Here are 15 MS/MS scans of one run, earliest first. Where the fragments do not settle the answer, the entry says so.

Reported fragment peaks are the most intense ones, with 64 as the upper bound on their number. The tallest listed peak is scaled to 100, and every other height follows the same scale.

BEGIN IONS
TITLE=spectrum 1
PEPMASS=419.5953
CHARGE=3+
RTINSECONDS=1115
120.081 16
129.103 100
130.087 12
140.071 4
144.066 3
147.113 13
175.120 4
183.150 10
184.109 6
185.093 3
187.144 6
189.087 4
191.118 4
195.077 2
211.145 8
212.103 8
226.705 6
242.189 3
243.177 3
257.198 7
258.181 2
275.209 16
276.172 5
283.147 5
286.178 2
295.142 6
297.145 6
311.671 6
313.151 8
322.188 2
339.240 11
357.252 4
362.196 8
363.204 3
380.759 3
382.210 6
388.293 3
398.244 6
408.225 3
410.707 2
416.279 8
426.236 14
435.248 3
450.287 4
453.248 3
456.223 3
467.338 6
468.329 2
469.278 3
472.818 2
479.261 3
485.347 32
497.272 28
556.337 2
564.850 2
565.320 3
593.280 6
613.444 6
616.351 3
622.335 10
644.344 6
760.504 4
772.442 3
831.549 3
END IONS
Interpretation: QT[-18.0106]TLAFKPIKK (prob. 80%); or QTT[-18.0106]LAFKPIKK (prob. 10%)
Too few site-determining ions to place the modification firmly.
Measured neutral mass: 1255.764 Da
Marked peaks under the best match: 120.081 = F immonium, 129.103 = y1-18, 130.087 = y1-17, 147.113 = y1, 183.150 = PI-28 internal, 184.109 = a2, 185.093 = T[-18.0106]T internal, 195.077 = b2-17, 211.145 = PI internal, 212.103 = b2, 242.189 = IK internal, 243.177 = y4^2+, 257.198 = y2-18, 258.181 = y2-17, 275.209 = y2, 276.172 = FK internal, 286.178 = TLA internal, 295.142 = b3-18, 313.151 = b3, 339.240 = KPI internal, 380.759 = y6^2+, 388.293 = y3, 398.244 = a4, 408.225 = b4-18, 416.279 = y7^2+, 426.236 = b4, 435.248 = b8^2+, 467.338 = y4-18, 469.278 = a5, 472.818 = y8^2+, 479.261 = b5-18, 485.347 = y4, 497.272 = b5, 613.444 = y5, 616.351 = a6, 644.344 = b6, 760.504 = y6, 772.442 = b7, 831.549 = y7

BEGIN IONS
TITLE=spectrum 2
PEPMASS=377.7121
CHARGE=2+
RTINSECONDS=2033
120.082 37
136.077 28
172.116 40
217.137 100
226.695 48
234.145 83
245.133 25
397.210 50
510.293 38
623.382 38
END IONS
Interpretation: LMLPPPS (prob. 60%); or something unlisted (prob. 40%)
Measured neutral mass: 753.410 Da
Marked peaks: 217.137 = a2, 245.133 = b2, 397.210 = y4, 510.293 = y5

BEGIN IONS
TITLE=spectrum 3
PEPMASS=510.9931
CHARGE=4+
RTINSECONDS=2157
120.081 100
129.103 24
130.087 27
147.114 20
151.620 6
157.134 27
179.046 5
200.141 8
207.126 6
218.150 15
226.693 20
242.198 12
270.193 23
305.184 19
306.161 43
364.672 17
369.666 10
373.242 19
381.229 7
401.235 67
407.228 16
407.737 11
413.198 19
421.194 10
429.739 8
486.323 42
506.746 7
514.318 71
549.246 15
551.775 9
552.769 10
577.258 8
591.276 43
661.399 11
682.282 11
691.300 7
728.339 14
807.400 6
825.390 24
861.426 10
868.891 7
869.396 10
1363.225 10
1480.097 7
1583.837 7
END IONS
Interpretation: RIMLFT[-18.0106]NEDNPHGNDSAK (prob. 70%); or RIMLFTNED[-18.0106]NPHGNDSAK (prob. 10%); or RIMLFTNE[-18.0106]DNPHGNDSAK (prob. 5%)
Too few site-determining ions to place the modification firmly.
Measured neutral mass: 2039.943 Da
Marked peaks under the best match: 120.081 = F immonium, 129.103 = y1-18, 130.087 = y1-17, 147.114 = y1, 200.141 = y2-18, 218.150 = y2, 242.198 = a2, 270.193 = b2, 305.184 = y3, 364.672 = y7^2+, 373.242 = a3, 401.235 = b3, 413.198 = y8^2+, 429.739 = b7^2+, 486.323 = a4, 506.746 = p-17^4+, 514.318 = b4, 551.775 = b9^2+, 591.276 = y6, 682.282 = y13-17^2+, 728.339 = y7, 825.390 = y8, 868.891 = b15^2+, 869.396 = b15^2+ isotope

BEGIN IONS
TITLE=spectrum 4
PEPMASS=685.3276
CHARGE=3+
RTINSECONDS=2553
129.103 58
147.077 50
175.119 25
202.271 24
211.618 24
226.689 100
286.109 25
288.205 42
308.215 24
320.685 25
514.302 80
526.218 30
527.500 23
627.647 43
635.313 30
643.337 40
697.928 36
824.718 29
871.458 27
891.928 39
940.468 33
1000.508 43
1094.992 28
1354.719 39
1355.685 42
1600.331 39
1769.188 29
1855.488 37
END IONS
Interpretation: SSPANNEPEKEDLEPEIR (prob. 90%)
Calculated monoisotopic mass: 2052.9600 Da
Mass error: +0.5 ppm
Backbone bonds with an ion: 9 of 17
Measured neutral mass: 2052.961 Da
Marked peaks: 147.077 = a2, 175.119 = y1, 288.205 = y2, 514.302 = y4, 643.337 = y5, 871.458 = y7, 891.928 = y15^2+, 940.468 = y16^2+, 1000.508 = y8, 1354.719 = y11

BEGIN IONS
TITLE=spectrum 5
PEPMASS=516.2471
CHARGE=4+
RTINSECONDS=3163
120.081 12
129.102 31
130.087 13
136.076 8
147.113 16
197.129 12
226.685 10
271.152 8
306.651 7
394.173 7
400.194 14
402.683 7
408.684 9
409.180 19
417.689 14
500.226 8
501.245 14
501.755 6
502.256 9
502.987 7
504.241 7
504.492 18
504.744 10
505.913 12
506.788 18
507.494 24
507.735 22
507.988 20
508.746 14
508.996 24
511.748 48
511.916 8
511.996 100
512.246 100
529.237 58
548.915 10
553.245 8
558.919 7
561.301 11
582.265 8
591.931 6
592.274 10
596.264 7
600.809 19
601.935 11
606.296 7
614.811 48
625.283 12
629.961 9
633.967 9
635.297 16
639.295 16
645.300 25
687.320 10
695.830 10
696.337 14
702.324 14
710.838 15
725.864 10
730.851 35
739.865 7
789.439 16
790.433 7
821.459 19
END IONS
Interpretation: unknown
Measured neutral mass: 2060.959 Da

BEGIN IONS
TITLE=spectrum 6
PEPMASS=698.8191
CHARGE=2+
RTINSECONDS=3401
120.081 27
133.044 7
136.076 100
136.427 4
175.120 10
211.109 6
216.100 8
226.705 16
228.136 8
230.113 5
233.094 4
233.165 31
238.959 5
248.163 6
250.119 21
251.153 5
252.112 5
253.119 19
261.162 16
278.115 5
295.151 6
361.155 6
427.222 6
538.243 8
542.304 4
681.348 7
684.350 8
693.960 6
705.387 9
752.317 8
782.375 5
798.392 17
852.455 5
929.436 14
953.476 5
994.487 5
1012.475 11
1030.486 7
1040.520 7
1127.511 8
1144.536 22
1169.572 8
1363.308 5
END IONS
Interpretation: LFTAHNNMTNYA (prob. 99%)
Calculated monoisotopic mass: 1395.6241 Da
Mass error: -0.3 ppm
Backbone bonds with an ion: 6 of 11
Measured neutral mass: 1395.624 Da
Marked peaks: 120.081 = F immonium, 136.076 = Y immonium, 216.100 = TN internal, 233.165 = a2, 250.119 = NY-28 internal, 252.112 = HN internal, 253.119 = y2, 261.162 = b2, 278.115 = NY internal, 684.350 = b6, 798.392 = b7, 929.436 = b8, 1012.475 = b9-18, 1030.486 = b9, 1127.511 = b10-17, 1144.536 = b10

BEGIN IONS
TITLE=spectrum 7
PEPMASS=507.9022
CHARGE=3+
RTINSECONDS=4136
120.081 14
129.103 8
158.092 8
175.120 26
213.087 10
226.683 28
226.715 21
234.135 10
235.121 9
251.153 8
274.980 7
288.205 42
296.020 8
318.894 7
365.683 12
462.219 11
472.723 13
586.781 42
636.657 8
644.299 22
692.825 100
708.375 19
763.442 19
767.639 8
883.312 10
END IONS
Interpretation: HPDVEVDGFSELR with a sodium ion in place of a proton (+21.982 Da) (unlocalised) (prob. 90%)
Measured neutral mass: 1520.685 Da
Marked peaks: 120.081 = F immonium, 158.092 = y1-17, 175.120 = y1, 213.087 = PD internal, 235.121 = b2, 288.205 = y2, 462.219 = y12^3+, 472.723 = y8^2+, 586.781 = y10^2+, 644.299 = y11^2+, 692.825 = y12^2+, 708.375 = y6

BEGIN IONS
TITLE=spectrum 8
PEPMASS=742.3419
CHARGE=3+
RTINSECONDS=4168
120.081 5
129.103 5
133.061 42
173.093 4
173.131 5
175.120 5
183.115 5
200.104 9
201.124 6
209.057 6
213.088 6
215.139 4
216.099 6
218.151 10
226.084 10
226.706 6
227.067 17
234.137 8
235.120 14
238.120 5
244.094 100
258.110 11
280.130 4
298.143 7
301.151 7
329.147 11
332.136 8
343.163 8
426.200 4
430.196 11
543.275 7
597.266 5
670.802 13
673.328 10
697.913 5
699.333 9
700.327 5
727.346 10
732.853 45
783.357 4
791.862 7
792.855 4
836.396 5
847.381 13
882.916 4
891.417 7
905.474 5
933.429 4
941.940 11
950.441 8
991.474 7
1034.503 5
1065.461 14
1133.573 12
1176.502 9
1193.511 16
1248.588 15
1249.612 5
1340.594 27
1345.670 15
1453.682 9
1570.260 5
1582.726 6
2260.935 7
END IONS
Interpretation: DQVTAQEIFQDNHEDGPT[-18.0106]AK (prob. 40%); or DQVTAQEIFQDNHED[-18.0106]GPTAK (prob. 30%); or DQVTAQEIFQDNHE[-18.0106]DGPTAK (prob. 20%)
Too few site-determining ions to place the modification firmly.
Measured neutral mass: 2224.004 Da
Marked peaks under the best match: 120.081 = F immonium, 129.103 = y1-18, 173.093 = TA internal, 200.104 = AQ internal, 201.124 = y2-17, 216.099 = a2, 218.151 = y2, 226.084 = b2-18, 227.067 = b2-17, 238.120 = GPT[-18.0106] internal, 244.094 = b2, 258.110 = QE internal, 301.151 = TAQ internal, 329.147 = AQE internal, 343.163 = b3, 426.200 = b4-18, 430.196 = TAQE internal, 597.266 = y11^2+, 670.802 = y12^2+, 699.333 = y7, 727.346 = y13^2+, 783.357 = y14-17^2+, 791.862 = y14^2+, 836.396 = y8, 847.381 = y15-17^2+, 891.417 = y16^2+, 933.429 = y17-17^2+, 941.940 = y17^2+, 950.441 = y9, 991.474 = y18^2+, 1065.461 = y10, 1176.502 = y11-17, 1193.511 = y11, 1340.594 = y12, 1453.682 = y13, 1582.726 = y14

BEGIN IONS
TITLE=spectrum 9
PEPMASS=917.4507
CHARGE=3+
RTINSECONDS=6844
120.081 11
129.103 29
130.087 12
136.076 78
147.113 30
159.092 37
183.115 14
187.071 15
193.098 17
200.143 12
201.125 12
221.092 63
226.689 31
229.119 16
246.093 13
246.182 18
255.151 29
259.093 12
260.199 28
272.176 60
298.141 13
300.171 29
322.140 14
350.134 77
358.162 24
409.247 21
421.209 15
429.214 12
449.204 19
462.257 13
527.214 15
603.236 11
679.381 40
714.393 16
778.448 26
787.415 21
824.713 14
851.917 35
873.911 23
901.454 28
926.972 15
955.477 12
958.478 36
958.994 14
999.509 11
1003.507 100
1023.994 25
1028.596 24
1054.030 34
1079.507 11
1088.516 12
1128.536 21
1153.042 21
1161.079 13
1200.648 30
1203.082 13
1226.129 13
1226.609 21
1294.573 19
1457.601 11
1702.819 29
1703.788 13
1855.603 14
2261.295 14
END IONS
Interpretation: WLEDVTPGYSTQEGARPGMVLSDIK as its M+1 isotope (prob. 90%)
Calculated monoisotopic mass: 2748.3429 Da
Backbone bonds with an ion: 7 of 24
Measured neutral mass: 2749.330 Da (M+1 peak)
Marked peaks: 129.103 = y1-18, 130.087 = y1-17, 136.076 = Y immonium, 147.113 = y1, 159.092 = W immonium, 260.199 = y2, 272.176 = a2, 300.171 = b2, 358.162 = LED internal, 429.214 = b3, 462.257 = y4, 1003.507 = y19^2+, 1054.030 = y20^2+, 1079.507 = b20-17^2+, 1161.079 = y22^2+

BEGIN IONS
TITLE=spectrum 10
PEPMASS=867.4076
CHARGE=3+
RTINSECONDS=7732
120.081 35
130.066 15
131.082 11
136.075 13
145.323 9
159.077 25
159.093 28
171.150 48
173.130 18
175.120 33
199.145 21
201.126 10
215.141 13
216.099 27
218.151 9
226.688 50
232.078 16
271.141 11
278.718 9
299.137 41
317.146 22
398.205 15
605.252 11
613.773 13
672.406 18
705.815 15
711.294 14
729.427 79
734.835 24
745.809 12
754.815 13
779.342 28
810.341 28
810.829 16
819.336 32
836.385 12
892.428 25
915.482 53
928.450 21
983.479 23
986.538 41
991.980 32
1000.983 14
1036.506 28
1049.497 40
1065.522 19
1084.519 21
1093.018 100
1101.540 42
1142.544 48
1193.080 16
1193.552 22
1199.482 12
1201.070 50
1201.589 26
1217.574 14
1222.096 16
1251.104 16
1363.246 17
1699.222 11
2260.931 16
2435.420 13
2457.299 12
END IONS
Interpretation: TGGTVSDQALLFGDDDAGEGPSSLIR plus a sodium ion in place of a proton (+21.982 Da), site not determined (prob. 90%)
Measured neutral mass: 2599.201 Da
Marked peaks: 120.081 = F immonium, 131.082 = a2, 159.077 = b2, 173.130 = TV-28 internal, 175.120 = y1, 201.126 = TV internal, 216.099 = b3, 299.137 = b4-18, 317.146 = b4, 398.205 = b5-18, 672.406 = y6, 705.815 = y14^2+, 729.427 = y7, 779.342 = y15^2+, 892.428 = y17^2+, 915.482 = y9, 983.479 = y19-17^2+, 986.538 = y10, 991.980 = y19^2+, 1049.497 = y20^2+, 1084.519 = y11-17, 1093.018 = y21^2+, 1101.540 = y11, 1142.544 = y22^2+, 1193.080 = y23^2+

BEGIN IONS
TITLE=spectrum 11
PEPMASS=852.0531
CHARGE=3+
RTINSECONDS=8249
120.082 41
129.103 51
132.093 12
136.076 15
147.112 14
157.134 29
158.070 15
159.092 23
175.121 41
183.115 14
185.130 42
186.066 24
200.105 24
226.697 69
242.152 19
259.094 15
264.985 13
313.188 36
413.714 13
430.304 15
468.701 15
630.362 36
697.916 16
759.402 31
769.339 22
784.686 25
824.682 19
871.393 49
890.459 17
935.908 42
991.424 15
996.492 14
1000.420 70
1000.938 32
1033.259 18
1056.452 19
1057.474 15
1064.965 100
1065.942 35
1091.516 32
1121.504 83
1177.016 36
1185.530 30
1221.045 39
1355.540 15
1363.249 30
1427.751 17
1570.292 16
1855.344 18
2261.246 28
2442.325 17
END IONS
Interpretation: IAQLEEELEEEQSNMELLNDR and a sodium ion in place of a proton (+21.982 Da), position not fixed by the fragments (prob. 90%)
Measured neutral mass: 2553.137 Da
Marked peaks: 157.134 = a2, 175.121 = y1, 185.130 = b2, 200.105 = AQ internal, 242.152 = QL internal, 259.094 = EE internal, 313.188 = b3, 630.362 = y5, 759.402 = y6, 871.393 = y14^2+, 890.459 = y7, 935.908 = y15^2+, 991.424 = y16-18^2+, 1000.420 = y16^2+, 1056.452 = y17-17^2+, 1064.965 = y17^2+, 1091.516 = y9, 1121.504 = y18^2+, 1177.016 = y19-17^2+, 1185.530 = y19^2+, 1221.045 = y20^2+

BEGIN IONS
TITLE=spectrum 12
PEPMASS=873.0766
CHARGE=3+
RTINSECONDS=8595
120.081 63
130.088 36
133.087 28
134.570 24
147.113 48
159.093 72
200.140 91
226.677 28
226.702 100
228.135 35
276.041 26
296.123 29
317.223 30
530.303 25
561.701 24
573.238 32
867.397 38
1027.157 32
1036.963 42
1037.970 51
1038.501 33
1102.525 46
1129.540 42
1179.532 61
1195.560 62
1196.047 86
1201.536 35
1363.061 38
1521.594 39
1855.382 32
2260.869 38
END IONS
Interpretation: NLWEANDRNETWLC[+57.0215]FTVEGIK and a sodium ion in place of a proton (+21.982 Da), position not fixed by the fragments (prob. 40%); or something unlisted (prob. 60%)
Measured neutral mass: 2616.208 Da
Marked peaks: 120.081 = F immonium, 130.088 = y1-17, 147.113 = y1, 159.093 = W immonium, 200.140 = a2, 228.135 = b2, 317.223 = y3, 867.397 = p-17^3+, 1036.963 = b16^2+, 1102.525 = y18^2+, 1179.532 = b19^2+, 1195.560 = y19^2+

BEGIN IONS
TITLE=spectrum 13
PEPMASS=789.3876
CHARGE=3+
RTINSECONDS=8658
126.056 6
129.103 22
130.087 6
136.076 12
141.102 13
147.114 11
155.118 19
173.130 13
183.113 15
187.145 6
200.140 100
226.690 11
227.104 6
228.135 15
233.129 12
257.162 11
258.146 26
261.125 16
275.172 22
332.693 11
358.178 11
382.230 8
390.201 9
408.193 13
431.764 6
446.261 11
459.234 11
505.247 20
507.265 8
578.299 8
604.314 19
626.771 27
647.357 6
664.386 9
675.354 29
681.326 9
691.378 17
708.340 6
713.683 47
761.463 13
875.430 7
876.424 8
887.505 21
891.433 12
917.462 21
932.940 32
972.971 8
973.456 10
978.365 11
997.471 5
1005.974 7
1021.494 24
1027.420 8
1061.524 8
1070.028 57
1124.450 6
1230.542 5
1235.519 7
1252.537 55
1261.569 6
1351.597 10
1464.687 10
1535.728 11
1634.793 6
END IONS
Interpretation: NIPPYFVALVPQEEELDDQK, carrying a sodium ion in place of a proton (+21.982 Da) at an undetermined site (prob. 90%)
Measured neutral mass: 2365.141 Da
Marked peaks: 129.103 = y1-18, 130.087 = y1-17, 136.076 = Y immonium, 147.114 = y1, 200.140 = a2, 228.135 = b2, 233.129 = PY-28 internal, 257.162 = y2-18, 258.146 = y2-17, 261.125 = PY internal, 275.172 = y2, 358.178 = PPY internal, 390.201 = y3, 408.193 = PYF internal, 505.247 = PPYF internal, 507.265 = PYFV internal, 578.299 = PYFVA internal, 604.314 = PPYFV internal, 626.771 = y10^2+, 675.354 = PPYFVA internal, 713.683 = y18^3+, 891.433 = y15^2+, 972.971 = y16^2+, 1021.494 = y17^2+, 1027.420 = y8, 1070.028 = y18^2+, 1235.519 = y10-17, 1252.537 = y10, 1351.597 = y11, 1464.687 = y12, 1535.728 = y13, 1634.793 = y14

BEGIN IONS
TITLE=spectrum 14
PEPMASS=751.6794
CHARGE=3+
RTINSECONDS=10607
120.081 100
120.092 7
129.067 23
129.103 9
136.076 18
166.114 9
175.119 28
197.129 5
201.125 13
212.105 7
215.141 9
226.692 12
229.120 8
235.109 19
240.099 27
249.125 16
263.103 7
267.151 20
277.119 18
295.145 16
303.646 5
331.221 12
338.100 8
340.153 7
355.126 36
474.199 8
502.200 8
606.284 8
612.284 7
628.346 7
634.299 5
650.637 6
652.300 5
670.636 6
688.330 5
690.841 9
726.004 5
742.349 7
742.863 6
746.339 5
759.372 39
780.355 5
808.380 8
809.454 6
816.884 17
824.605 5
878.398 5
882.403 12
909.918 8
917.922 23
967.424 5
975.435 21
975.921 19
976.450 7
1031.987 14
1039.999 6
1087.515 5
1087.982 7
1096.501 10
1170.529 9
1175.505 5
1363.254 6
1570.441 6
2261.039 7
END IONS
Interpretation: QPDRHPPEDFRHSSEDFR as its M+1 isotope (prob. 55%); or something unlisted (prob. 45%)
Measured neutral mass: 2252.016 Da (M+1 peak)
Marked peaks: 120.081 = F immonium, 175.119 = y1, 249.125 = b4^2+, 688.330 = b11^2+, 742.349 = PPEDFR internal, 878.398 = y14^2+

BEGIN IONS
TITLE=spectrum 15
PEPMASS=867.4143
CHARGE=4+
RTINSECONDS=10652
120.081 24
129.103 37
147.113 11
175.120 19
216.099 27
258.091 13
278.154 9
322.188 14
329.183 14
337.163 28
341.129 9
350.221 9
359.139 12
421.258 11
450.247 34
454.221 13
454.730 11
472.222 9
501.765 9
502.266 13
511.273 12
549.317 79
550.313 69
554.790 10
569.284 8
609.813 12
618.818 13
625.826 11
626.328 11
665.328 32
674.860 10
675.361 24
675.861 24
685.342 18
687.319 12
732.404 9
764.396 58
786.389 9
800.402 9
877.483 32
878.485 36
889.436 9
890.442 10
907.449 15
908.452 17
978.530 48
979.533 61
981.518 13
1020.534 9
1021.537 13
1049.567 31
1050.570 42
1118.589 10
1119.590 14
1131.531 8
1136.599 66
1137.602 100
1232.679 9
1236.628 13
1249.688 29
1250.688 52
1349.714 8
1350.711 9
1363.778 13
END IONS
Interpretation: KASFEEASNQLINHIEQFLDTNETPYFMK + a sodium ion in place of a proton (+21.982 Da) (site open) (prob. 40%); or something unlisted (prob. 60%)
Measured neutral mass: 3465.628 Da
Marked peaks: 120.081 = F immonium, 129.103 = y1-18, 147.113 = y1, 278.154 = y2, 685.342 = y5, 786.389 = y6, 1131.531 = y18^2+

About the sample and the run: Source species: Homo sapiens. The study asks how G-quadruplex structures in core promoter DNA influence transcription by identifying nuclear proteins that bind a biotin-labeled G4-forming core promoter DNA. Pull-downs with HEK293T nuclear extract were done with or without the G4-stabilizing ligand TMPyP4 (20 µM). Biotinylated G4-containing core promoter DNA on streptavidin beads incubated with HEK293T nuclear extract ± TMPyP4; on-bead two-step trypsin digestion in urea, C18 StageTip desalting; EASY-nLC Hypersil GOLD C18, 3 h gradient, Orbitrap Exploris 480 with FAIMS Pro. Sample details: strain: HEK293T; material: nuclear extract; extract: pull-down with biotinylated G4-containing core promoter DNA; treatment: vehicle (DMSO). The sample was digested using trypsin. Spectra were acquired by HCD fragmentation; the instrument was Orbitrap Exploris 480.